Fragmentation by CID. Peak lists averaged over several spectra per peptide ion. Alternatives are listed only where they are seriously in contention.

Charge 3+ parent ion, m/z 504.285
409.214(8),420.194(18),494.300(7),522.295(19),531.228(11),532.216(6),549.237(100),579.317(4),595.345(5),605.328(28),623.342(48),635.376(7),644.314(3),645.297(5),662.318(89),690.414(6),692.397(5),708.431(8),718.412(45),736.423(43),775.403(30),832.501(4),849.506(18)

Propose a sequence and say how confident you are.
1) GTLHLTILIENMR [very strong, 99%]

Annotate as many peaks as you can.
409.21 = b_4 | 420.19 = y_3 | 494.30 = a_5 | 522.30 = b_5 | 531.23 = y_4-H2O | 532.22 = y_4-NH3 | 549.24 = y_4 | 595.35 = a_6 | 605.33 = b_6-H2O | 623.34 = b_6 | 644.31 = y_5-H2O | 645.30 = y_5-NH3 | 662.32 = y_5 | 708.43 = a_7 | 718.41 = b_7-H2O | 736.42 = b_7 | 775.40 = y_6 | 849.51 = b_8

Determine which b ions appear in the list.
b4, b5, b6, b7 and b8.

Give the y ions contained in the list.
y3, y4, y5 and y6.